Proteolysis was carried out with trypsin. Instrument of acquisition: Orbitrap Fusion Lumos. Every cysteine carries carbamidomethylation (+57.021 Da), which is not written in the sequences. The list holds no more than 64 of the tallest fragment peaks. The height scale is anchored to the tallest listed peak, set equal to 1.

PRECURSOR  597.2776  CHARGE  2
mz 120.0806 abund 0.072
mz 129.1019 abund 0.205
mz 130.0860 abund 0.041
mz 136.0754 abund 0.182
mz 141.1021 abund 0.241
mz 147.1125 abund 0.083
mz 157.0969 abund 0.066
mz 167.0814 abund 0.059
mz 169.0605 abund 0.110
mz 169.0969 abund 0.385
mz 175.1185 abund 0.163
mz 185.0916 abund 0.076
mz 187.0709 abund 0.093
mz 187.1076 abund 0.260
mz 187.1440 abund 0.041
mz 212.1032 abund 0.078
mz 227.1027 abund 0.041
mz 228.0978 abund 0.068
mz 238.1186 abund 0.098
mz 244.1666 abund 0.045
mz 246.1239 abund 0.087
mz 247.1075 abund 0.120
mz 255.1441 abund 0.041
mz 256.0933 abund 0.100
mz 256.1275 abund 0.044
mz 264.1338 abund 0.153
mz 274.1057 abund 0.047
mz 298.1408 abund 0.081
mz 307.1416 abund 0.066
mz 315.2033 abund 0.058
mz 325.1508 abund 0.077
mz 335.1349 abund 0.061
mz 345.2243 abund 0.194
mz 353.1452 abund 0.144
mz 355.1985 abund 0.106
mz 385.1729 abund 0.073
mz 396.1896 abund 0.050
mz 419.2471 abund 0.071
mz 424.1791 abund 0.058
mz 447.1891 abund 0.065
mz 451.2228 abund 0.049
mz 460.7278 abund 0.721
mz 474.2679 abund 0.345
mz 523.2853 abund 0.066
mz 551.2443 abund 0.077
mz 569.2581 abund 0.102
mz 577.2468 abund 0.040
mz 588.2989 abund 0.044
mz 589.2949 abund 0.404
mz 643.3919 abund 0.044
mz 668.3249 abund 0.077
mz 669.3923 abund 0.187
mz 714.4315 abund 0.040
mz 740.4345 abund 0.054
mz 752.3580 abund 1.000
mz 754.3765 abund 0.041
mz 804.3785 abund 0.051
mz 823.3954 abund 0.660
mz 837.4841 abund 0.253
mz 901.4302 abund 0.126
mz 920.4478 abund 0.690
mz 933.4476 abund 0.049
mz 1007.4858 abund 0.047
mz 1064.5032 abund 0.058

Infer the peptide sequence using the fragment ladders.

Precursor m/z = 597.2776, charge = 2+, neutral mass = 1192.541 Da.

For the y series, read from the C-terminus and start from water plus a proton (19.018):
y1 175.1185: +156.1007 = R
y3 345.2243: +170.1058 = maybe A + V, or G + L/I; order not shown
y4 474.2679: +129.0436 = E
y5 589.2949: +115.0270 = a mass that would fit D
y6 752.3580: +163.0631 = Y
y7 823.3954: +71.0374 = A
y8 920.4478: +97.0524 = P
y9 1007.4858: +87.0380 = S
y10 1064.5032: +57.0174 = G
Whole peptide (MH+) minus the last y ion: 129.04 = E

In the b series, reading runs from the N-terminus and begins at a proton (1.007):
b? 187.0709: +186.0636 = maybe W, or A + D, or E + G; order not shown
b? 274.1057: +87.0348 = S

Putting the steps together: EGSPAY[115.0270]E[170.1058]R. This is not a full sequence.

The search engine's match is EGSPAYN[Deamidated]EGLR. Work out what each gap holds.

- N[Deamidated]: calculated 115.027, observed 115.0270
- GL: calculated 170.106, observed 170.1058
The peptide's calculated mass is 1192.536 Da.

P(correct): 99%
Marked peaks: 175.1185 (y1) | 345.2243 (y3) | 474.2679 (y4) | 589.2949 (y5) | 752.3580 (y6) | 823.3954 (y7) | 920.4478 (y8) | 460.7278 (y8^2) | 1007.4858 (y9) | 1064.5032 (y10) | 187.0709 (b2) | 274.1057 (b3) | 169.0605 (b2-H2O) | 256.0933 (b3-H2O) | 353.1452 (b4-H2O) | 424.1791 (b5-H2O) | 141.1021 (int(PA-CO)) | 157.0969 (int(SP-CO)) | 167.0814 (int(SP-H2O)) | 169.0969 (int(PA)) | 185.0916 (int(SP)) | 238.1186 (int(SPA-H2O)) | 256.1275 (int(SPA)) | 447.1891 (int(PAYN[Deamidated])) | 136.0754 (Y immonium)